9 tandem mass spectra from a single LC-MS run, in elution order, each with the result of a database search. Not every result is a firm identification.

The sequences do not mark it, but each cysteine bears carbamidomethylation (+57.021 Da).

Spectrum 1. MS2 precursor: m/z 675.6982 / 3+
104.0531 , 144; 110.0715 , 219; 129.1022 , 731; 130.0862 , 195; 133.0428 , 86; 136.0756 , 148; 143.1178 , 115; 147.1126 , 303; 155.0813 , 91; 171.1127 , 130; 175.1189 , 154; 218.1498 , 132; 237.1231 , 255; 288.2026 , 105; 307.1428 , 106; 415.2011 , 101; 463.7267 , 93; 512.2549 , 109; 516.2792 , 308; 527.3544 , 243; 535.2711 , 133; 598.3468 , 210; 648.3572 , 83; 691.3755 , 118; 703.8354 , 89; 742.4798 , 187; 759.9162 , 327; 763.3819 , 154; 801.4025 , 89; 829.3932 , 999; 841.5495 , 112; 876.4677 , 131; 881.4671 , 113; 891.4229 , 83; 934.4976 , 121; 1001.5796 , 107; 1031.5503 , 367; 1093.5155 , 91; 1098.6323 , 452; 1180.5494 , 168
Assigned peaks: y1 +K at 147.1126; y2 +A at 218.1498; y5 +PLV at 527.3544; y7 +SK at 742.4798; y8 +V at 841.5495; y9 +C at 1001.5796; y10 +P at 1098.6323; y11(2+) +P at 598.3468; b8 at 829.3932; b8(2+) at 415.2011; b9(2+) +P at 463.7267; b10(2+) +P at 512.2549; y1-H2O at 129.1022; y1-NH3 at 130.0862; a8 at 801.4025; internal-VA-CO at 143.1178; internal-GP at 155.0813; internal-VA at 171.1127; C(cam) immonium at 133.0428
Sequence: AENRFGPGPPCVSKPLVAK isolated at M+1 - very likely, 90%

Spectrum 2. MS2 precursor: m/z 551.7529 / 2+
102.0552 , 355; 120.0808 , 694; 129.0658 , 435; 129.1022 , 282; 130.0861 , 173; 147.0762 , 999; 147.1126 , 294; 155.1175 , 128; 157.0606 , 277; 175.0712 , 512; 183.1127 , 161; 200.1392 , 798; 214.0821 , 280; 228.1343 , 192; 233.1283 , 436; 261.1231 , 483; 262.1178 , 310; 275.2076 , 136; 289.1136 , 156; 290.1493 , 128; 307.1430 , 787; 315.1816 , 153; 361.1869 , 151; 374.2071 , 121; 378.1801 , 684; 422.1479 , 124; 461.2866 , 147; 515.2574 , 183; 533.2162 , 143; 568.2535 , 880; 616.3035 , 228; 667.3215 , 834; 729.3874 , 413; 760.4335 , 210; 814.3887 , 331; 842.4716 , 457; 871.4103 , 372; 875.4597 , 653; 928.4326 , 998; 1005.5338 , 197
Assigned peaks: y1 +K at 147.1126; y2 +C at 307.1430; y3 +A at 378.1801; y4 +W[Trp->Kynurenin] at 568.2535; y5 +V at 667.3215; y6 +F at 814.3887; y7 +G at 871.4103; y8 +G at 928.4326; b2 +SS at 175.0712; b4 +GG at 289.1136; y1-H2O at 129.1022; y1-NH3 at 130.0861; b2-H2O at 157.0606; b3-H2O at 214.0821; a2 at 147.0762; internal-W[Trp->Kynurenin]A at 262.1178; internal-VW[Trp->Kynurenin] at 290.1493; internal-VW[Trp->Kynurenin]A at 361.1869; internal-W[Trp->Kynurenin]AC at 422.1479; F immonium at 120.0808
Sequence: SSGGFVW[Trp->Kynurenin]ACK - very likely, 90%

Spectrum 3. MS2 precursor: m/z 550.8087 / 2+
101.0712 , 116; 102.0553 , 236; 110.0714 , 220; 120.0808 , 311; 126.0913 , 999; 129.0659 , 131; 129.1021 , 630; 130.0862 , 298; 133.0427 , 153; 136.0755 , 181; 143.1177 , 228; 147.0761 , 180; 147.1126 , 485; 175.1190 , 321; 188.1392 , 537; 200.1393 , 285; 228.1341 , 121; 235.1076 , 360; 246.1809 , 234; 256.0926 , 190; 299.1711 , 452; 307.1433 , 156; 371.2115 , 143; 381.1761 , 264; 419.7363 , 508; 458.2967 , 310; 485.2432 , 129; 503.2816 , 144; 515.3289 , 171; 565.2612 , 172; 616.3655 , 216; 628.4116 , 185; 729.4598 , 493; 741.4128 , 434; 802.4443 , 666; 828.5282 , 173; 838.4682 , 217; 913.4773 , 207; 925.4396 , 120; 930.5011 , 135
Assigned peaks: y1 +K at 147.1126; y2 +V at 246.1809; y4 +QE at 503.2816; y5 +L at 616.3655; y6 +W at 802.4443; y7 +Q at 930.5011; b2 +K[Acetyl]Q at 299.1711; y1-H2O at 129.1021; y1-NH3 at 130.0862; y7-NH3 at 913.4773; a1 at 143.1177; Q immonium at 101.0712; E immonium at 102.0553; K(ac)-NH3 immonium at 126.0913
Sequence: K[Acetyl]QWLQEVK - very likely, 90%

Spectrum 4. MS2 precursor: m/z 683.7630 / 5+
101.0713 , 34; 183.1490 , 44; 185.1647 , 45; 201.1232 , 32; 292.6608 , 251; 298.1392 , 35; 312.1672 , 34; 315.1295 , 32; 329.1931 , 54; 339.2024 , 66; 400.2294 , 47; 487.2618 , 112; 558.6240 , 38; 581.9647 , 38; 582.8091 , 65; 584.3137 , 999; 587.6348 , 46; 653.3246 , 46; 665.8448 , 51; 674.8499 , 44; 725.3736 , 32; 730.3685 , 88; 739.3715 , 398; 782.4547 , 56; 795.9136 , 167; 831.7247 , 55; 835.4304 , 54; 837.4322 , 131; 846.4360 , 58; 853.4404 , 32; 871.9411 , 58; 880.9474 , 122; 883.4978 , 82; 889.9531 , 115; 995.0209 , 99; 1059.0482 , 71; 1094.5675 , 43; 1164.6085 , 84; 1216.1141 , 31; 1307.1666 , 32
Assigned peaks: y3 +PGR at 329.1931; y4 +A at 400.2294; y5 +S at 487.2618; y6 +P at 584.3137; y6(2+) at 292.6608; y8 +VV at 782.4547; y9 +T at 883.4978; b11 at 1164.6085; b11(2+) at 582.8091; b13(2+) +PS at 674.8499; b14(2+) +E at 739.3715; b15(2+) +I at 795.9136; b16(2+) +T at 846.4360; b17(2+) +S at 889.9531; b19(2+) +PI at 995.0209; b20(2+) +Q at 1059.0482; b21(2+) +A at 1094.5675; b23(2+) +QD at 1216.1141; y3-NH3 at 312.1672; b13-H2O(2+) at 665.8448; b14-H2O(2+) at 730.3685; b16-H2O(2+) at 837.4322; b17-H2O(2+) at 880.9474; b25-H2O(2+) at 1307.1666; a2 at 185.1647; internal-LS at 201.1232; internal-AQD at 315.1295; internal-PIQ at 339.2024; internal-PIQAQD at 653.3246; Q immonium at 101.0713
Sequence: VLSANRHGLSEPSEITSPIQAQDVTVVPSAPGR isolated at M+2 - near certain, 99%

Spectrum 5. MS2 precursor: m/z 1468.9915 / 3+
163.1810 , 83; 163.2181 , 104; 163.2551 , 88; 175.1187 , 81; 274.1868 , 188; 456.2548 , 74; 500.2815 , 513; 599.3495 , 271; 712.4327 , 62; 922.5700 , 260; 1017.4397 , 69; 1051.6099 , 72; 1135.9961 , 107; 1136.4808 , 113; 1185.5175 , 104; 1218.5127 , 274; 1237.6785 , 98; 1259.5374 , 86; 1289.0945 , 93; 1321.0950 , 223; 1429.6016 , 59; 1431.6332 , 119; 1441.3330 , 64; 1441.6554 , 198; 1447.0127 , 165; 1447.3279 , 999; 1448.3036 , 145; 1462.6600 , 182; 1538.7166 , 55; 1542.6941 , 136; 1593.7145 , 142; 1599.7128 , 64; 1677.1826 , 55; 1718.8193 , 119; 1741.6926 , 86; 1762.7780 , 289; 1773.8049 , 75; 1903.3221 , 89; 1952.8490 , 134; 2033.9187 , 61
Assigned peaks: y1 +R at 175.1187; y2 +V at 274.1868; y4 +PE at 500.2815; y5 +V at 599.3495; y6 +I at 712.4327; y8 +PL at 922.5700; y9 +E at 1051.6099; y11 +GE at 1237.6785; y15 at 1773.8049; y17 +M[Oxidation]L at 2033.9187; y24(2+) at 1431.6332; y27(2+) +PNL at 1593.7145; b4 at 456.2548; b9 at 1017.4397; b11 +SN at 1218.5127; b13 +PN at 1429.6016; b14 +L at 1542.6941; b15 +G at 1599.7128; b16 +Y at 1762.7780; b20(2+) at 1136.4808; b22(2+) +VM[Oxidation] at 1259.5374; b29(2+) at 1677.1826; b30(2+) +E at 1741.6926; b34(2+) at 1952.8490; p-H2O(3+) at 1462.6600
Sequence: VRAEGQSCESNPNLGYPCN[Deamidated]HVM[Oxidation]LSCCEGEEPLIVPEVR isolated at M+1 - very likely, 85%

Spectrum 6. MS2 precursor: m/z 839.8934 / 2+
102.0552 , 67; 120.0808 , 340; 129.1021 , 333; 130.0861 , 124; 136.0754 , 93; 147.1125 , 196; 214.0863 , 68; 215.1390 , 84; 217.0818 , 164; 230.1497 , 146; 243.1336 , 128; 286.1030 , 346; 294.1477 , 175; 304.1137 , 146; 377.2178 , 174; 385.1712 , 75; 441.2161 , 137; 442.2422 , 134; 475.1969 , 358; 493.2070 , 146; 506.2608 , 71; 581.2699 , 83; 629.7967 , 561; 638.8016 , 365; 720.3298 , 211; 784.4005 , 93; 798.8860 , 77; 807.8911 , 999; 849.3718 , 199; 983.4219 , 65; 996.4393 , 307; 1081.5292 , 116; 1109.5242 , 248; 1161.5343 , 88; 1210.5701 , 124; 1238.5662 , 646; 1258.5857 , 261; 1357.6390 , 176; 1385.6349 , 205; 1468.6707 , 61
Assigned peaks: y1 +K at 147.1125; y2 +M[Oxidation] at 294.1477; y3 +F at 441.2161; b4 at 442.2422; b6 +YD at 720.3298; b7 +E at 849.3718; b8 +F at 996.4393; b9 +L at 1109.5242; b10 +E at 1238.5662; b11 +F at 1385.6349; y1-H2O at 129.1021; y1-NH3 at 130.0861; y2-CH4SO at 230.1497; y3-CH4SO at 377.2178; y4-CH4SO at 506.2608; b12-CH4SO at 1468.6707; a9 at 1081.5292; a10 at 1210.5701; a11 at 1357.6390; p-CH4SO(2+) at 807.8911; E immonium at 102.0552; F immonium at 120.0808; Y immonium at 136.0754
Sequence: GRIDYDEFLEFM[Oxidation]K - near certain, 99%

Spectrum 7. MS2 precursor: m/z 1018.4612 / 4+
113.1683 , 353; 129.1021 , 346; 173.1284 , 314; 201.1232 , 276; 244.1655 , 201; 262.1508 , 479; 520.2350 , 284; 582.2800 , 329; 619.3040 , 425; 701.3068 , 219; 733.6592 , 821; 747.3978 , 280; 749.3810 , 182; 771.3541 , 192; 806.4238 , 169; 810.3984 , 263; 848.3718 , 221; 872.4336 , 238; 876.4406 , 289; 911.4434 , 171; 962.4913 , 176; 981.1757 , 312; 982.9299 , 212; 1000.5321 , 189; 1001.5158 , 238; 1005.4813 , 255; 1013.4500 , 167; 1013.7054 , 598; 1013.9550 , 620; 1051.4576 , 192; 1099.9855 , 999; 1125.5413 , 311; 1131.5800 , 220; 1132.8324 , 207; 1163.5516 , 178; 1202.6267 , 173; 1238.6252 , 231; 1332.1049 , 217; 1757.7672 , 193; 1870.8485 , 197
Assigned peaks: y2 +SR at 262.1508; y4 +EE at 520.2350; y5 +V at 619.3040; y6 +K at 747.3978; y7 +E at 876.4406; y8 +E at 1005.4813; y10 +SA at 1163.5516; y10(2+) at 582.2800; y17(2+) at 982.9299; y18(2+) +H at 1051.4576; y18(3+) at 701.3068; y19(2+) +P at 1099.9855; y19(3+) at 733.6592; y20(3+) +L at 771.3541; y30(3+) at 1132.8324; b2 +SL at 201.1232; b7 at 810.3984; b8 +T at 911.4434; b10 +VD at 1125.5413; b11 +L at 1238.6252; b16 at 1757.7672; b17 +L at 1870.8485; a2 at 173.1284; p-H2O(4+) at 1013.4500; p-NH3(4+) at 1013.7054; p-NH3(4+)+i at 1013.9550
Sequence: SLEETLHTVDLSSDDDLPHDEEALEDSAEEKVEESR isolated at M+2 - very likely, 90%

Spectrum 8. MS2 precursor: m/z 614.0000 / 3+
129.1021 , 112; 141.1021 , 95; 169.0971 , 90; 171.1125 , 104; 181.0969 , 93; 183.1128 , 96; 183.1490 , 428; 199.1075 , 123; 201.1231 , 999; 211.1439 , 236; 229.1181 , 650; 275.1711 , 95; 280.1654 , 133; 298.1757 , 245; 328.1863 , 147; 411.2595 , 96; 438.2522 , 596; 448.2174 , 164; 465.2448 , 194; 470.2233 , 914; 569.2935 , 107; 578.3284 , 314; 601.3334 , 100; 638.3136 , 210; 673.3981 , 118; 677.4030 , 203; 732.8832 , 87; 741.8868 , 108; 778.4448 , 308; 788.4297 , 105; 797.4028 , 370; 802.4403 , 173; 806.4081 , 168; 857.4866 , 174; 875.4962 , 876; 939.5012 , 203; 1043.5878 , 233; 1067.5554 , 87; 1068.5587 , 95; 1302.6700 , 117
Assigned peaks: y2 +QK at 275.1711; y3 +W[Trp->Kynurenin] at 465.2448; y4 +I at 578.3284; y5 +V at 677.4030; y6 +T at 778.4448; y7 +P at 875.4962; y7(2+) at 438.2522; y9 +PA at 1043.5878; y12 +SGD at 1302.6700; b2 +LD at 229.1181; b3 +V at 328.1863; b8 at 797.4028; y1-H2O at 129.1021; y3-NH3 at 448.2174; y7-H2O at 857.4866; a2 at 201.1231; internal-PA-CO at 141.1021; internal-PA at 169.0971; internal-PT-CO at 171.1125; internal-PT-H2O at 181.0969; internal-PI-CO at 183.1490; internal-PT at 199.1075; internal-PI at 211.1439; internal-PIS-H2O at 280.1654; internal-PIS at 298.1757; internal-PTVI at 411.2595; internal-PISGD at 470.2233; internal-PTVIW[Trp->Kynurenin] at 601.3334
Sequence: LDVPISGDPAPTVIW[Trp->Kynurenin]QK - very likely, 90%

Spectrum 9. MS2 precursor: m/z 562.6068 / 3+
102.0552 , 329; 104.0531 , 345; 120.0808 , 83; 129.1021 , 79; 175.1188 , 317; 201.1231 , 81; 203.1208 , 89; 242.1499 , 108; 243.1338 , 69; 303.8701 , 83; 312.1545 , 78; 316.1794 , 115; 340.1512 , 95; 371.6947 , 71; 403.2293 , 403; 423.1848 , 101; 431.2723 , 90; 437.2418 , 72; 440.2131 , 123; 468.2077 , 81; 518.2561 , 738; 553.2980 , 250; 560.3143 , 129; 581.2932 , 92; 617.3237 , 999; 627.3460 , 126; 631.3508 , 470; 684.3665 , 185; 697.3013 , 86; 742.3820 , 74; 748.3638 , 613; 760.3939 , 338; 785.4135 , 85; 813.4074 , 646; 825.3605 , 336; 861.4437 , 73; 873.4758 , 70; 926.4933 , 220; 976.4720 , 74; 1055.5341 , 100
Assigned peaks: y1 +R at 175.1188; y3 +VE at 403.2293; y4 +D at 518.2561; y5 +V at 617.3237; y6 +M at 748.3638; y7 +L at 861.4437; y8 +D at 976.4720; b2 +LQ at 242.1499; b4 +N[Ammonia-loss]E at 468.2077; b5 +I at 581.2932; b7 +ED at 825.3605; a4 at 440.2131; a5 at 553.2980; internal-EI at 243.1338; internal-N[Ammonia-loss]EI at 340.1512; E immonium at 102.0552; M immonium at 104.0531
Sequence: LQN[Ammonia-loss]EIEDLMVDVER - likely, 70%

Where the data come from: Organism(s): Homo sapiens. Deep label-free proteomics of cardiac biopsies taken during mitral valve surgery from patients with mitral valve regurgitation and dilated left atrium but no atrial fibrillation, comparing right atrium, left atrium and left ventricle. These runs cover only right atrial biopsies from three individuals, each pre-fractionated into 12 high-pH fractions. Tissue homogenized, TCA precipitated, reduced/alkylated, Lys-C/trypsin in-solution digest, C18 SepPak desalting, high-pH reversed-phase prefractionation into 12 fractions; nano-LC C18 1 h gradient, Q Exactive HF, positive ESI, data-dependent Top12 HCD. Digested with trypsin. Fragmentation used: HCD.